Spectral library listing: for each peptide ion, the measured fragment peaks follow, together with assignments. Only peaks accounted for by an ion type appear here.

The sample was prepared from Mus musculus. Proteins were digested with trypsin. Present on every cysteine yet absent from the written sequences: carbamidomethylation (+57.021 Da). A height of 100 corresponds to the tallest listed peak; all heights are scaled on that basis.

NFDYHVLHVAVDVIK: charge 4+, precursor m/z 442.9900
(110.07 100) imm H
(120.08 69) imm F
(129.10 59) y1-H2O
(130.09 57) y1-NH3
(136.08 58) imm Y
(147.11 99) y1
(187.11 15) VD-CO internal
(215.10 15) VD internal
(234.12 18) a2
(260.20 55) y2
(286.14 18) AVD internal
(301.13 17) YH internal
(359.27 25) y3
(385.21 24) VAVD internal
(440.77 13) y8²⁺
(464.94 17) y12³⁺
(465.27 20) y12³⁺ isotope
(474.29 30) y4
(503.28 21) y13³⁺
(503.61 23) y13³⁺ isotope
(573.36 25) y5
(644.40 51) y6
(743.47 19) y7
Estimated confidence: near certain

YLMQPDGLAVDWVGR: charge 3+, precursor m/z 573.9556
(104.05 11) imm M
(136.08 39) imm Y
(143.12 18) GL-CO internal
(159.09 24) imm W
(171.11 7) GL internal
(175.12 15) y1
(213.09 7) PD internal
(232.14 16) y2
(249.16 24) a2
(250.63 6) y4-NH3²⁺
(260.11 12) MQ internal
(270.11 13) PDG internal
(277.15 25) b2
(314.18 5) y3-NH3
(331.21 27) y3
(383.19 8) PDGL internal
(401.18 5) VDW internal
(408.20 5) b3
(454.23 5) PDGLA internal
(517.29 79) y4
(536.25 10) b4
(632.31 100) y5
(731.38 41) y6
(802.42 33) y7
(805.35 17) b7
(918.44 11) b8
(989.47 6) b9
(1184.60 4) y11
Estimated confidence: near certain

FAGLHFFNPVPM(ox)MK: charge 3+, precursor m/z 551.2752
(104.05 5) imm M
(110.07 20) imm H
(120.08 100) imm F
(129.10 16) y1-H2O
(147.11 8) y1
(169.13 15) PV-CO internal
(191.12 18) a2
(197.13 5) PV internal
(219.11 8) b2
(245.10 21) PM(ox) internal
(278.15 8) y2
(285.13 4) HF internal
(308.17 9) GLH internal
(376.14 6) PM(ox)M internal
(379.21 4) AGLH internal
(425.19 6) y3
(458.24 38) y4-CH4SO
(522.24 72) y4
(526.28 12) b5
(673.34 8) b6
(718.36 8) y6
(820.42 5) b7
(934.45 29) b8
Estimated confidence: very likely
Other possibilities: FAGLHFFNPVPMM(ox)K - long shot

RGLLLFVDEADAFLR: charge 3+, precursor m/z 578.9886
(102.06 14) imm E
(120.08 100) imm F
(158.09 3) y1-NH3
(175.12 25) y1
(187.07 4) AD internal
(215.10 11) VD internal
(217.08 10) DE-CO internal
(219.15 9) FV-CO internal
(245.08 22) DE internal
(247.14 4) FV internal
(271.18 8) y2-NH3
(288.20 10) y2
(316.11 4) DEA internal
(362.17 9) FVD internal
(412.30 6) a4
(418.24 4) y3-NH3
(435.27 18) y3
(440.30 24) b4
(506.31 50) y4
(525.39 23) a5
(553.38 91) b5
(621.34 48) y5
(672.45 39) a6
(692.37 45) y6
(700.45 98) b6
(771.52 16) a7
(799.52 20) b7
(803.40 8) y7-H2O
(821.41 28) y7
(914.54 30) b8
(918.43 6) y8-H2O
(936.44 65) y8
(1035.51 11) y9
(1043.59 8) b9
Estimated confidence: near certain

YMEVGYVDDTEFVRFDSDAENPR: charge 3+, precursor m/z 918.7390
(136.08 36) imm Y
(175.12 4) y1
(255.14 6) y2-NH3
(261.09 11) ME internal
(267.12 65) a2
(272.17 8) y2
(295.11 38) b2
(360.16 4) MEV internal
(386.22 9) y3
(424.15 36) b3
(586.29 28) y5
(726.85 7) y12²⁺
(788.35 15) y7
(841.89 28) y14²⁺
(899.40 25) y15²⁺
(956.92 31) y16²⁺
(1006.45 36) y17²⁺
(1087.98 22) y18²⁺
(1116.50 100) y19²⁺
(1166.03 39) y20²⁺
(1221.55 7) y21-H2O²⁺
(1230.55 28) y21²⁺
(1296.06 4) y22²⁺
Estimated confidence: near certain